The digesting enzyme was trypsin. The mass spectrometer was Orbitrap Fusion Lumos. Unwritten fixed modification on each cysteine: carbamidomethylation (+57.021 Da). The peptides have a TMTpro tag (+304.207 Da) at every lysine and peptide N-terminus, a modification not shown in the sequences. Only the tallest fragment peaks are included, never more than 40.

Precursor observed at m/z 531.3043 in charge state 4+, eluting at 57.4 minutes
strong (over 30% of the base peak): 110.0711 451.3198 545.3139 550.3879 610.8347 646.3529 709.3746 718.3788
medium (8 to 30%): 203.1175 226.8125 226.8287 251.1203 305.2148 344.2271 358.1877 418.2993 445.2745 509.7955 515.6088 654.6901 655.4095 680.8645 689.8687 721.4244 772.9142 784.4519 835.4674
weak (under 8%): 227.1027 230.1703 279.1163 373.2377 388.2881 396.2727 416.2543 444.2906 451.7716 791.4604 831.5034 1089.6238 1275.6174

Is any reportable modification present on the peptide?
None.

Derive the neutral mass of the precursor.
Taking the proton mass 1.00728 off the m/z and then multiplying by 4 gives 2121.188 Da.

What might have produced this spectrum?
RISLDEAMASGHVK
Estimated probability: 99%
Also possible: n/a

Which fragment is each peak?
110.0711  immonium H
305.2148  tag ion
344.2271  y3++
416.2543  y5++
445.2745  b5++
451.3198  y1
451.7716  y6++
509.7955  b6++
545.3139  b7++
550.3879  y2
610.8347  b8++
646.3529  b9++
680.8645  b10-H2O++
689.8687  b10++
709.3746  b11-H2O++
718.3788  b11++
831.5034  y5
1089.6238  b7

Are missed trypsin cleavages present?
The peptide has 1, after R1.